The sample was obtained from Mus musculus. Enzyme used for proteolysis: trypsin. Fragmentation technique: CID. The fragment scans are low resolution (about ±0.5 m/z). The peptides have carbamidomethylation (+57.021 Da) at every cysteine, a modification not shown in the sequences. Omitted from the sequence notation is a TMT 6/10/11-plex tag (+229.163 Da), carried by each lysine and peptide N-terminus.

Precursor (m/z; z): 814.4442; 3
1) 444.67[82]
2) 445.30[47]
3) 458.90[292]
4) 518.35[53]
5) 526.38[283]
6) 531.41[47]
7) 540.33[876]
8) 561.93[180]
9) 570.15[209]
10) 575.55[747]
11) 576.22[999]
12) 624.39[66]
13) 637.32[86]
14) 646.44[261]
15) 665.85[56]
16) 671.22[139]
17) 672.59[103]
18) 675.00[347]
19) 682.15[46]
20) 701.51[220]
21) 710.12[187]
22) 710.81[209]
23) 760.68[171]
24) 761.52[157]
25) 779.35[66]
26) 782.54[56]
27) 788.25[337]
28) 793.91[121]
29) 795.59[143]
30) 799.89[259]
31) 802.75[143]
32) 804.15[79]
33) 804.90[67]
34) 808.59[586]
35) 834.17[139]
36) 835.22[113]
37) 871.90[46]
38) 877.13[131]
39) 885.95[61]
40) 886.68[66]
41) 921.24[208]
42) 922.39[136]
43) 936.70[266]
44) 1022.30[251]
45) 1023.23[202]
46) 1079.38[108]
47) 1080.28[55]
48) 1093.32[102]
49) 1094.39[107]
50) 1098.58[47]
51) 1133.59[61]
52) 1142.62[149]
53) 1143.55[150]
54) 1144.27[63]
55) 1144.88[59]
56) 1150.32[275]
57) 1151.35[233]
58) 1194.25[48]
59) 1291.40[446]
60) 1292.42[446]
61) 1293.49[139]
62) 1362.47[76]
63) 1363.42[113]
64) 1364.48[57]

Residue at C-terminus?
Arginine, written R.

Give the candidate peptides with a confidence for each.
KNNTYAPTATSYTPNLAR (near certain)

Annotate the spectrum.
458.90: b4²⁺
540.33: b5²⁺
570.15: y5
576.22: b6²⁺
624.39: b7²⁺
637.32: y12-H2O²⁺
646.44: y12²⁺
671.22: y6
675.00: b8²⁺
710.81: b9²⁺
760.68: b10²⁺
804.15: b11²⁺
808.59: prec-H2O³⁺
834.17: y7
885.95: b12²⁺
921.24: y8
922.39: y8 13C
936.70: b13²⁺
1022.30: y9
1023.23: y9 13C
1079.38: b5
1080.28: b5 13C
1093.32: y10
1098.58: b16²⁺
1150.32: b6
1151.35: b6 13C
1194.25: y11
1291.40: y12
1292.42: y12 13C
1362.47: y13

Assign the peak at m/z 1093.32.
Ion y10 is the peak at m/z 1093.32: the last 10 residues (ATSYTPNLAR), charge 1+.